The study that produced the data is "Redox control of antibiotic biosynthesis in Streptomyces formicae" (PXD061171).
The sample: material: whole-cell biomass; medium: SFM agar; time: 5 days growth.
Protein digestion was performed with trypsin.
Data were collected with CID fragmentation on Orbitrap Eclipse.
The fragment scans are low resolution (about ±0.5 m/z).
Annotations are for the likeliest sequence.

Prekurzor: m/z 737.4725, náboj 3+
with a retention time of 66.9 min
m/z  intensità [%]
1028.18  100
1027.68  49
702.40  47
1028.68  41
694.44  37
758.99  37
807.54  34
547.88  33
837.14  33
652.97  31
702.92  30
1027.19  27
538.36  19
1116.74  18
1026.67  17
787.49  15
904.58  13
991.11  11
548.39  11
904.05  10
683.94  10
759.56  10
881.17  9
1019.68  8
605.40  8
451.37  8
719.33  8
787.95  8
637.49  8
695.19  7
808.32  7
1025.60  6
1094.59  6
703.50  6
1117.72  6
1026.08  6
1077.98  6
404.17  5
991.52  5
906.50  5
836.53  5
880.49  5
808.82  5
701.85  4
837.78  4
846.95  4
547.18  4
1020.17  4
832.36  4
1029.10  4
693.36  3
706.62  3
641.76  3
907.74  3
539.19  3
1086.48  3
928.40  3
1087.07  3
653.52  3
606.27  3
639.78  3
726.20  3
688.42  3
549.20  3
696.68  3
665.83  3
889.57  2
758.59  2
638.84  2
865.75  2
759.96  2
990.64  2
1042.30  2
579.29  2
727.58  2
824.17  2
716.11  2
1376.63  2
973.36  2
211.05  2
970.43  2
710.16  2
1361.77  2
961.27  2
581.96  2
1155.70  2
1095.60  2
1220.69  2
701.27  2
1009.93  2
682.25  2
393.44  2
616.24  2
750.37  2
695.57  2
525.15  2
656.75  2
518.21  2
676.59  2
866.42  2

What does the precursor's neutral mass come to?
2209.396 Da, which is the difference m/z − 1.00728 multiplied by 3.

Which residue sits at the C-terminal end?
Lysine (K).

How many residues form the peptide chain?
The peptide has 13 residues.

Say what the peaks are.
y1 +K(+304.21): 451.37
y2 +S: 538.36
y3 +V: 637.49
y4 +G: 694.44
y5 +I: 807.54
y6 +V: 906.50
y7 +I: 1019.68
y8 +P: 1116.74
y12++: 904.05
b3 +(+304.21)-VNS: 605.40
b5 +GK(+304.21): 1094.59
b5++: 547.88
b7++ +PI: 652.97
b8++ +V: 702.40
b9++ +I: 758.99
b10++ +G: 787.49
b11++ +V: 837.14
y6-NH3: 889.57
y2 isotope: 539.19
b3 isotope: 606.27
b5 isotope: 1095.60
y8 isotope: 1117.72

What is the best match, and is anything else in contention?
  (+304.21)-VNSGK(+304.21)PIVIGVSK(+304.21) - 0.99

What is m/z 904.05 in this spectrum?
At m/z 904.05 the ion is y12++, which denotes the last 12 residues (NSGKPIVIGVSK), charge 2+.